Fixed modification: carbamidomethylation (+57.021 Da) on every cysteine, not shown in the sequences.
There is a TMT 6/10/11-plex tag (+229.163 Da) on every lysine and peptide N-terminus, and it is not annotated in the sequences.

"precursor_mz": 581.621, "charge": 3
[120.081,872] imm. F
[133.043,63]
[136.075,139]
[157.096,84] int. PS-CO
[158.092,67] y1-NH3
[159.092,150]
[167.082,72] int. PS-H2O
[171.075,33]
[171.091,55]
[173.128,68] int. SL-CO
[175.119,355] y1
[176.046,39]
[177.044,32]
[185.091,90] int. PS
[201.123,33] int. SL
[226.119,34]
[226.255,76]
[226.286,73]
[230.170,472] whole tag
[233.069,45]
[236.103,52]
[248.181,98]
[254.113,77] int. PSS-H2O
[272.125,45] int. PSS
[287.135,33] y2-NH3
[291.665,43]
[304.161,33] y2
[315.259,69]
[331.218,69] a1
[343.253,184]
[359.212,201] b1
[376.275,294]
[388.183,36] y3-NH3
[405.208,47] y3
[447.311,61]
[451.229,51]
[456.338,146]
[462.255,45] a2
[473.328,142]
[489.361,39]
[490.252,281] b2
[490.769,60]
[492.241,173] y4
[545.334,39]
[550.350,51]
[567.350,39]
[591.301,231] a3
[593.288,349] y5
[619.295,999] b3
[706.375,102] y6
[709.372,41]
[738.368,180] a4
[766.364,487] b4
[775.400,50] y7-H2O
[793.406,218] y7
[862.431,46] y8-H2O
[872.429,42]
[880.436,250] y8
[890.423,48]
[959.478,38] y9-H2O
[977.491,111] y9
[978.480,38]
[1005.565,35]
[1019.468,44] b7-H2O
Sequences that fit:
1. EMEFPSSLTSTER (prob. 99%)
Calculated mass: 1741.8396 Da
Share of listed intensity explained: 73%
Backbone bonds with an ion: 12 of 12
Protein's organism: Homo sapiens

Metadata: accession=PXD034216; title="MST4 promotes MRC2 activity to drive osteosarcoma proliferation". Sample origin: Homo sapiens. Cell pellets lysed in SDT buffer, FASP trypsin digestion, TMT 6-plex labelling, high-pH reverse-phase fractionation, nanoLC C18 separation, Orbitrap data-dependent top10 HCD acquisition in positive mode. The sample: strain: SaOS-2; material: osteosarcoma cells; tmt mix: MST4 overexpression and empty vector control, three replicates each. The digest was prepared with trypsin. Instrument and fragmentation method: Orbitrap Fusion, HCD.